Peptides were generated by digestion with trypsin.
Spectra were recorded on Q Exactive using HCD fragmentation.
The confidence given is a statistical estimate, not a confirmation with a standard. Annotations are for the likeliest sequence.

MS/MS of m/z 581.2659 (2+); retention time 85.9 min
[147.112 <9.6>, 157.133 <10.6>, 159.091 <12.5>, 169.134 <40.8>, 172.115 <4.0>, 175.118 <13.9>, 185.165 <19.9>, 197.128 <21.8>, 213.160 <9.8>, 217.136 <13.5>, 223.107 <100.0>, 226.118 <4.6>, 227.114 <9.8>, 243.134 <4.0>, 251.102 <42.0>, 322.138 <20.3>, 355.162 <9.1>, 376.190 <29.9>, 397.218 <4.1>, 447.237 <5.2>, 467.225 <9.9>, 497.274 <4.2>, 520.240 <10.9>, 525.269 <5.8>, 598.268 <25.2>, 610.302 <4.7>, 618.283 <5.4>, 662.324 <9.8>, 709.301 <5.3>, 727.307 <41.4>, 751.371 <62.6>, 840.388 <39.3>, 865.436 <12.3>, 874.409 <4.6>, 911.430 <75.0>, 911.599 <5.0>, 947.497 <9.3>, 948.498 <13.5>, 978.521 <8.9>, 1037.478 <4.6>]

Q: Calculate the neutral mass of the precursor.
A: Mass (neutral) 1160.517 Da, computed as (m/z − 1.00728) × 2.

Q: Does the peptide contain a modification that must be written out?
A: None to report.

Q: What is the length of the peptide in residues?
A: 9 residues.

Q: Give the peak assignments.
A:
- 175.118: y1+
- 223.107: a2+
- 243.134: int LE
- 251.102: b2+
- 322.138: b3+
- 467.225: y3+
- 598.268: y4+
- 709.301: y5-H2O+
- 727.307: y5+
- 840.388: y6+
- 911.430: y7+

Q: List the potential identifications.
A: SYALEMYER
Conf.: high

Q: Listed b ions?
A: b2 and b3.